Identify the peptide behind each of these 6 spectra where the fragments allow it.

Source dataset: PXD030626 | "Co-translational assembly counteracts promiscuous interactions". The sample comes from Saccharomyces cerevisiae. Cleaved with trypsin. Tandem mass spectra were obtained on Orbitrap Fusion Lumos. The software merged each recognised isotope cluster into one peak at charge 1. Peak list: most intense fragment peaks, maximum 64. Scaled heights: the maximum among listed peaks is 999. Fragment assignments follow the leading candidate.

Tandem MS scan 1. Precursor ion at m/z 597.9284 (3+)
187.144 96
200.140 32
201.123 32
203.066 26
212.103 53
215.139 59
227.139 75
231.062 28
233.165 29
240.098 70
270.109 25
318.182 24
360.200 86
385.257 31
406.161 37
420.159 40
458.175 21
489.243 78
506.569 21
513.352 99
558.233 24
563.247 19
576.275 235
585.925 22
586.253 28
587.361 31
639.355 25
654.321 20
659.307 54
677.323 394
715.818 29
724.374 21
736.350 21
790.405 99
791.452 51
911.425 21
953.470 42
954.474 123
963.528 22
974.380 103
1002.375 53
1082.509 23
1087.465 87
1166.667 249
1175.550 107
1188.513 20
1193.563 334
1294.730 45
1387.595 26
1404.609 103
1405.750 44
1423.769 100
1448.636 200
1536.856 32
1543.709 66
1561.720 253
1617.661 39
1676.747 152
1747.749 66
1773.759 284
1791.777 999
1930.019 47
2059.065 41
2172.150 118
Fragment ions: 203.066 a2, 231.062 b2, 360.200 y3, 489.243 y4, 576.275 y5, 659.307 y6-18, 677.323 y6, 715.818 y12-18^2, 790.405 y7, 953.470 y8, 974.380 a8, 1002.375 b8, 1448.636 y12, 1543.709 y13-18, 1561.720 y13, 1617.661 b14, 1676.747 y14, 1791.777 prec
Top candidate: DDISIQEYLTSEANR plus a calcium ion in place of two protons (+37.947 Da), site not determined (prob. 0.90)
Protein: Acetyl-CoA carboxylase (ACC1, Q00955)
Protein's organism: Saccharomyces cerevisiae

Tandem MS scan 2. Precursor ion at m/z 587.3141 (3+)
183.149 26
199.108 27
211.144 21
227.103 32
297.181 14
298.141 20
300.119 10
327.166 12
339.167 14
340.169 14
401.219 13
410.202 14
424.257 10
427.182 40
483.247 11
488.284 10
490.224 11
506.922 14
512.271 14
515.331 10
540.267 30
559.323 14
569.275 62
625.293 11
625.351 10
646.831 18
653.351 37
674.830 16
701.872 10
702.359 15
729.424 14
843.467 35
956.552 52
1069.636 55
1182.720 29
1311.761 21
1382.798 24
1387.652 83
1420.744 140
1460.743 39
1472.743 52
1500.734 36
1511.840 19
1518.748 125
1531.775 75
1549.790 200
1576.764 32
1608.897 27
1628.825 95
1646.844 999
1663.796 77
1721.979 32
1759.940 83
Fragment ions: 183.149 a2, 199.108 int PE-28, 211.144 b2, 227.103 int PE, 298.141 int PEA, 488.284 y4, 701.872 y12-18^2, 702.359 y12-17^2, 729.424 y6, 843.467 y7, 956.552 y8, 1069.636 y9, 1182.720 y10, 1420.744 y12, 1472.743 a13, 1500.734 b13, 1531.775 y13-18, 1549.790 y13, 1628.825 y14-18, 1646.844 y14
Top candidate: IPEAEILLNIQNNIK + a calcium ion in place of two protons (+37.947 Da) (site open) (prob. 0.90)
Protein: Nucleoporin NUP159 (NUP159, P40477)
Protein's organism: Saccharomyces cerevisiae

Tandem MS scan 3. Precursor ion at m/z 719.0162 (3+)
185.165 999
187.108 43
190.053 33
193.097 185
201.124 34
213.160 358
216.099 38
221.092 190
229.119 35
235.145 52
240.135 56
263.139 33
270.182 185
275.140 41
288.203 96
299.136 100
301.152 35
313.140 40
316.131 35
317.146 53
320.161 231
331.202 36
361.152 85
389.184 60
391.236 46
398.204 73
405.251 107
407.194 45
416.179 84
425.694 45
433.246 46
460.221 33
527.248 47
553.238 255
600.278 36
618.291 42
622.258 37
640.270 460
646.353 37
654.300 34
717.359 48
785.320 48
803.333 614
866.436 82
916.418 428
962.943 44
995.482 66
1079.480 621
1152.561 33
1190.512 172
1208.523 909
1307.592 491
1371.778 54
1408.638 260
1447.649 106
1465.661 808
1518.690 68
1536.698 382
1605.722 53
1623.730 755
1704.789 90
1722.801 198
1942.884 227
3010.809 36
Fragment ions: 185.165 a2, 187.108 y2-17, 193.097 int GY-28, 201.124 int TV, 213.160 b2, 216.099 int SAG, 221.092 int GY, 229.119 int VE, 235.145 int YV-28, 263.139 int YV, 270.182 b3, 301.152 y3, 317.146 int SAGT, 320.161 int VGY, 405.251 a4, 407.194 int GYVS, 416.179 y4, 433.246 b4, 527.248 int YLYS, 553.238 y5, 622.258 y6-18, 640.270 y6, 654.300 y11^2, 785.320 y7-18, 803.333 y7, 916.418 y8, 962.943 y18-18^2, 1079.480 y9, 1190.512 y10-18, 1208.523 y10, 1307.592 y11, 1408.638 y12, 1447.649 y13-18, 1465.661 y13, 1518.690 y14-18, 1536.698 y14, 1605.722 y15-18, 1623.730 y15, 1704.789 y16-18, 1722.801 y16, 1942.884 y18
Top candidate: LVGYVSAGTVEYLYSHDD(-h2o)GK (prob. 0.70); alternatively LVGYVSAGTVEYLYSHD(-h2o)DGK (prob. 0.15)
These differ only in where the modification sits.
Protein: Acetyl-CoA carboxylase (ACC1, Q00955)
Protein's organism: Saccharomyces cerevisiae

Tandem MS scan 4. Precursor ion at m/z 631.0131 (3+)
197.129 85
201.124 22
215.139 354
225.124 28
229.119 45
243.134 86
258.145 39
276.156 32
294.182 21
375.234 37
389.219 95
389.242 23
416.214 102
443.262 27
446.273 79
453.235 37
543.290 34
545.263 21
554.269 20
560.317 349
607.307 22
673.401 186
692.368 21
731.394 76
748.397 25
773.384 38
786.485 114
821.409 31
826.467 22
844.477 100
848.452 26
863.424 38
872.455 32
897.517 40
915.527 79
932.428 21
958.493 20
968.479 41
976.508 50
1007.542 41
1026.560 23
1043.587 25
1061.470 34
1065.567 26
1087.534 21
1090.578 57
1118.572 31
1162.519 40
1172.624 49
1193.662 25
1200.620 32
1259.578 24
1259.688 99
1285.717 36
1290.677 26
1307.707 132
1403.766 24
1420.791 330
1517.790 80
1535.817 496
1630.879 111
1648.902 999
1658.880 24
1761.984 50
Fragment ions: none made
Top candidate: not identified

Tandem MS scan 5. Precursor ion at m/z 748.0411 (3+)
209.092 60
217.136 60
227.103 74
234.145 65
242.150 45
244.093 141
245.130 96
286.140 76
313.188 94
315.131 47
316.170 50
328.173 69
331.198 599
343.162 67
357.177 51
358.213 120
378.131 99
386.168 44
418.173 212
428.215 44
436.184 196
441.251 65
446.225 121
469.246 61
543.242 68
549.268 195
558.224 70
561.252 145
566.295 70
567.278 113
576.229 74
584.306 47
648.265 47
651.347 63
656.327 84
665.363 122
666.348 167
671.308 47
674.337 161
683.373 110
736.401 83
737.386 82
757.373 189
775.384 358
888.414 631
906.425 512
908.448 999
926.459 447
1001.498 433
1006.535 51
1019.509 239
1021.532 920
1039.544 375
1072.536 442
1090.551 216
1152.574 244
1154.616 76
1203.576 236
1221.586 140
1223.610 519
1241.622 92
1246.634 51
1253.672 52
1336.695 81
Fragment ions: none made
Top candidate: unknown

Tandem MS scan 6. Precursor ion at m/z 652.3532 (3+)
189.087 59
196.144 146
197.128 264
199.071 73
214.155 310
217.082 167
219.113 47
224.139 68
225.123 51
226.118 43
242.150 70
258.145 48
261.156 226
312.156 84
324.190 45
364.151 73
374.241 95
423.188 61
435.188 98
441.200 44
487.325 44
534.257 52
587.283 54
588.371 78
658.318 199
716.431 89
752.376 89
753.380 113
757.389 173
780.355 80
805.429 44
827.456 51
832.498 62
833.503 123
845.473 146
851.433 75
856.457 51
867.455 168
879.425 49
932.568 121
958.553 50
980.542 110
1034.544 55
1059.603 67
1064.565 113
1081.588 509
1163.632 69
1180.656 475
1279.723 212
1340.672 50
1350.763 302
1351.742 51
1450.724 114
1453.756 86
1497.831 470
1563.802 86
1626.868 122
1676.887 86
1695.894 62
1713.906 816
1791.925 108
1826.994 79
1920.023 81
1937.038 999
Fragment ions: 189.087 int SE-28, 199.071 int SE-18, 214.155 a2, 217.082 int SE, 219.113 int FA, 224.139 b2-18, 225.123 b2-17, 242.150 b2, 261.156 y2, 312.156 b3-17, 364.151 int SEF, 374.241 y3, 435.188 int SEFA, 441.200 b4-17, 487.325 y4, 587.283 b5-18, 588.371 y5, 658.318 b6-18, 716.431 y6, 757.389 b7-18, 805.429 y14-17^2, 856.457 b8-18, 867.455 y7, 980.542 y8, 1064.565 y9-17, 1081.588 y9, 1163.632 y10-17, 1180.656 y10, 1279.723 y11, 1350.763 y12, 1450.724 b13-18, 1497.831 y13, 1563.802 b14-18, 1626.868 y14, 1676.887 b15-18, 1695.894 y15-18, 1713.906 y15, 1791.925 b16-17, 1826.994 y16
Top candidate: QISEFAVVTLEQTLINK and a sodium ion in place of a proton (+21.982 Da), position not fixed by the fragments (prob. 0.90)
Protein: ARF guanine-nucleotide exchange factor 2 (GEA2, P39993)
Protein's organism: Saccharomyces cerevisiae